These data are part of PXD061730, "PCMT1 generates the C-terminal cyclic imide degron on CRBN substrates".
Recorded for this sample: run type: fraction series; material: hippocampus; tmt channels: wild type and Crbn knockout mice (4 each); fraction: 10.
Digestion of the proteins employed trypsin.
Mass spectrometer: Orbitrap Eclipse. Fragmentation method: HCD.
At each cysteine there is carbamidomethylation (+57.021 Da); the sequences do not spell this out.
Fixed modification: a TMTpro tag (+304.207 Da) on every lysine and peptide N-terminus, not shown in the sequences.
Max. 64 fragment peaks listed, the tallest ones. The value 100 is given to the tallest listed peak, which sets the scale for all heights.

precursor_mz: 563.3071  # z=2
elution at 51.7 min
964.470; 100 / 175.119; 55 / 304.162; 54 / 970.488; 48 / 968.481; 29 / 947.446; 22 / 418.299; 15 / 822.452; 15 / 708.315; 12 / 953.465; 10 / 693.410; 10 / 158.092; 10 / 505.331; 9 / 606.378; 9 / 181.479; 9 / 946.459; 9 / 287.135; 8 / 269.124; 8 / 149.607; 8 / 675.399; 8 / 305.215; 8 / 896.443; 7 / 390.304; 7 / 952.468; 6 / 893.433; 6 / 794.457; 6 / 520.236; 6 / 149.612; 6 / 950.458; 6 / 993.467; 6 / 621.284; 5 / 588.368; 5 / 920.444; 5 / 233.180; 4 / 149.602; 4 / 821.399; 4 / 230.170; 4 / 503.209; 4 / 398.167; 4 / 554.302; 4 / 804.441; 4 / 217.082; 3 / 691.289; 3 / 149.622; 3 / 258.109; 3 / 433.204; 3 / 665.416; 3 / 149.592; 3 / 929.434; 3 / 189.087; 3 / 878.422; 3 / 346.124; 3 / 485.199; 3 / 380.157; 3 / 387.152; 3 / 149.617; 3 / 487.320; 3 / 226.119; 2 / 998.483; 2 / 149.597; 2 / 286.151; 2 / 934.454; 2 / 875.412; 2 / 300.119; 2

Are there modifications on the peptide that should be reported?
No, none.

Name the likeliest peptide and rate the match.
1. LSTSEER [good, 95%]

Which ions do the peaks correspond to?
175.12 -> y1, 304.16 -> y2, 433.20 -> y3, 520.24 -> y4, 621.28 -> y5, 708.32 -> y6, 418.30 -> b1, 505.33 -> b2, 606.38 -> b3, 693.41 -> b4, 822.45 -> b5, 158.09 -> y1-NH3, 286.15 -> y2-H2O, 287.14 -> y2-NH3, 503.21 -> y4-NH3, 691.29 -> y6-NH3, 487.32 -> b2-H2O, 588.37 -> b3-H2O, 675.40 -> b4-H2O, 804.44 -> b5-H2O, 390.30 -> a1, 665.42 -> a4, 794.46 -> a5, 554.30 -> precursor-H2O^2, 189.09 -> int. ST, 217.08 -> int. SE, 346.12 -> int. SEE, 305.22 -> tag ion

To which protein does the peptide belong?
E3 ubiquitin-protein ligase HUWE1 (Huwe1, Q7TMY8, Mus musculus), residues 3245 to 3251; the same sequence is also encoded elsewhere (other genes: 1).

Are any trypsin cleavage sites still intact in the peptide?
It has none.